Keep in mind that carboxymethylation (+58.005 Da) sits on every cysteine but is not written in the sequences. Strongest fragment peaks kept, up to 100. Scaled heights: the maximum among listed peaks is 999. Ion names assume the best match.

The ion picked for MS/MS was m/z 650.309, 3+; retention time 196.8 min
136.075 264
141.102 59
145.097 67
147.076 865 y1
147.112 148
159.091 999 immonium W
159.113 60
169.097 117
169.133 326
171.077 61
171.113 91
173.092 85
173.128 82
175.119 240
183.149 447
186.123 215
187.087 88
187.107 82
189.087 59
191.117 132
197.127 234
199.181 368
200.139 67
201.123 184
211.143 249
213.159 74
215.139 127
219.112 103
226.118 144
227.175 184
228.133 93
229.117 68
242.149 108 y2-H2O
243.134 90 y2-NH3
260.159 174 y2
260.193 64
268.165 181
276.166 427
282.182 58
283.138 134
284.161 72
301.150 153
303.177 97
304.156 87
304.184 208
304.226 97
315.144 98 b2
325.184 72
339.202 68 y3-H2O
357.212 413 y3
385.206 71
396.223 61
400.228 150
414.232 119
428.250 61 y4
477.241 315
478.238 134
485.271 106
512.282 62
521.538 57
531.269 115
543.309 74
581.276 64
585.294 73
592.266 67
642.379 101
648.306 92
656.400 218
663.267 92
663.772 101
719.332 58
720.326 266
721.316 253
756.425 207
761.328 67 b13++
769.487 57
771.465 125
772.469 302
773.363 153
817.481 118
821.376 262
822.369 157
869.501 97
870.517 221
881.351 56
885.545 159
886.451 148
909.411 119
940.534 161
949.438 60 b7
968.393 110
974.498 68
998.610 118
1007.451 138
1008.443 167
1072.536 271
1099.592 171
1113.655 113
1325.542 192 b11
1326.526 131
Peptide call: WQNVHFHCSGAPVAPLQ, very likely
Theoretical neutral mass: 1947.9050 Da; Explained intensity: 20%; Cleavages seen: 7 of 16; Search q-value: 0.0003; Measured neutral mass: 1947.905 Da; Residues the ladder does not order: W1-Q2, N3-H7, C8-A11, P12-V13

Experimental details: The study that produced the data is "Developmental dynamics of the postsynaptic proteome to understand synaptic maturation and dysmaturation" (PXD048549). The study covers Callithrix jacchus and Mus musculus. Sample details: health: normal; time: adult; extract: postsynaptic density fraction. The protease used was trypsin. MS instrument: Q Exactive HF-X | fragmentation: HCD.